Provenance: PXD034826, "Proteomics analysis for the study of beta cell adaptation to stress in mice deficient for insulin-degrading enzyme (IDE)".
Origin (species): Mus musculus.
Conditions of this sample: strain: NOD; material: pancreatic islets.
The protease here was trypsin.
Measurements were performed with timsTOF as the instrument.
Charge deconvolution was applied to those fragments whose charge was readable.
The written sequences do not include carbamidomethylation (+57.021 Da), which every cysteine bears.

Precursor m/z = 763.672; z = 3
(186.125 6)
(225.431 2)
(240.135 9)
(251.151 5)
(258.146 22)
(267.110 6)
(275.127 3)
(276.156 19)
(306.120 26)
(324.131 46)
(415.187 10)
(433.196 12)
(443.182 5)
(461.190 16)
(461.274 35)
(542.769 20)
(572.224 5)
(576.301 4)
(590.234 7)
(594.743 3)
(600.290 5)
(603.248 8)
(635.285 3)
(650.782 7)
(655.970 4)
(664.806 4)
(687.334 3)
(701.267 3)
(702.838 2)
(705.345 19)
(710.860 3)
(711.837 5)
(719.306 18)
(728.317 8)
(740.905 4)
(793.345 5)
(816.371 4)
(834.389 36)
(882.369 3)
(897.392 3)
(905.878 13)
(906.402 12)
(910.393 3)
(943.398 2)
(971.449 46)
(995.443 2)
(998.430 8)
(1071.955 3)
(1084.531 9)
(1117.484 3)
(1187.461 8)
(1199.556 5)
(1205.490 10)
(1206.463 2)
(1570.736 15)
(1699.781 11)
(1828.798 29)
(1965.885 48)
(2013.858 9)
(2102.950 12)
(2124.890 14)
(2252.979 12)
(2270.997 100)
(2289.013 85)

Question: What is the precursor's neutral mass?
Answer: A neutral mass of 2287.994 Da follows from (m/z − 1.00728) × 3.

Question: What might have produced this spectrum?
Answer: EGHHEEGGKEDLHEEDGKEK
Conf.: 99%

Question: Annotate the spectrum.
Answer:
mz,ion
186.125,int. GK
251.151,int. LH
258.146,y2-H2O+
267.110,int. HE
275.127,int. HH
276.156,y2+
306.120,b3-H2O+
324.131,b3+
433.196,a4+
443.182,b4-H2O+
461.190,b4+
461.274,y4+
542.769,y9++
572.224,b5-H2O+
576.301,y5+
590.234,b5+
603.248,b11++
650.782,b12-H2O++
655.970,y17+++
664.806,y11++
687.334,y6-H2O+
701.267,b6-H2O+
705.345,y6+
719.306,b13-H2O++
728.317,b13++
816.371,y7-H2O+
834.389,y7+
905.878,b16-H2O++
906.402,y16-NH3++
971.449,y8+
998.430,b18-H2O++
1071.955,b19++
1084.531,y9+
1199.556,y10+
1205.490,b11+
1570.736,y14+
1699.781,y15+
1965.885,y17+
2013.858,b18+
2102.950,y18+
2124.890,b19-H2O+
2289.013,prec+